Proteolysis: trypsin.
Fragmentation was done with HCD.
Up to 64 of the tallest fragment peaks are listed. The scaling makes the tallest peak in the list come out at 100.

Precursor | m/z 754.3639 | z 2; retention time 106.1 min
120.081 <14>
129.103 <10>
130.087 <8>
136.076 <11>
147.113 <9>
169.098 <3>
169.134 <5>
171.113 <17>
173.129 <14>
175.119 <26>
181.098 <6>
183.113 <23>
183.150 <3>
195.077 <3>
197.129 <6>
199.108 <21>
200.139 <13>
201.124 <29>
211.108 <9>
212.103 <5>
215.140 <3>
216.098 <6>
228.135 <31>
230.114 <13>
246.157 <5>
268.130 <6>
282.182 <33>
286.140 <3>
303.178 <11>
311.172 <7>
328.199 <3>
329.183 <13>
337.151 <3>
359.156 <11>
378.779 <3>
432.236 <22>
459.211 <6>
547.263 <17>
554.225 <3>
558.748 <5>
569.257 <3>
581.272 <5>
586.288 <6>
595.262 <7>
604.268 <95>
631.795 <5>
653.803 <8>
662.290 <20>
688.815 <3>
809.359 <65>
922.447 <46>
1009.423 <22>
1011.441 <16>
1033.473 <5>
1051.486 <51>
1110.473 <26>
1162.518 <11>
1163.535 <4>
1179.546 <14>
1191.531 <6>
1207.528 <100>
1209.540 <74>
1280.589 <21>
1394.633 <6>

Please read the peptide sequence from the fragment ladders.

The precursor appears at m/z 754.3639 with charge 2+; its neutral mass is 1506.713 Da.

The y-ion series, read from the C-terminus, with a start of 19.018 (water plus a proton):
y1 175.119: +156.101 = R
y2 246.157: +71.038 = A
y3 432.236: +186.079 = W
y4 547.263: +115.027 = D
y5 662.290: +115.027 = D
y6 809.359: +147.069 = F
y7 922.447: +113.088 = L/I
y8 1051.486: +129.039 = E
y9 1179.546: +128.060 = Q
y10 1280.589: +101.043 = T
y11 1394.633: +114.044 = N
Between the last y ion and the whole peptide (MH+): 113.09 = L/I

b-ion ladder, read starting at the N-terminus, from a single proton (1.007):
b2 228.135: +227.128 = possibly A + R, or L/I + N, or Q + V (order not shown)
b3 329.183: +101.048 = T
b5 586.288: +257.105 = possibly A + W, or E + Q (order not shown)

LNTQEIFDDWAR is the matched peptide, and its calculated mass is 1506.710 Da. These steps cannot tell L from I.

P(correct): 99%
Annotated peaks: 120.081 immonium F | 175.119 y1 | 200.139 a2 | 211.108 b2-NH3 | 228.135 b2 | 246.157 y2 | 311.172 b3-H2O | 329.183 b3 | 359.156 int. TQE | 432.236 y3 | 547.263 y4 | 569.257 b5-NH3 | 581.272 y9-H2O²⁺ | 586.288 b5 | 631.795 y10-H2O²⁺ | 662.290 y5 | 688.815 y11-H2O²⁺ | 809.359 y6 | 922.447 y7 | 1033.473 y8-H2O | 1051.486 y8 | 1162.518 y9-NH3 | 1179.546 y9 | 1280.589 y10 | 1394.633 y11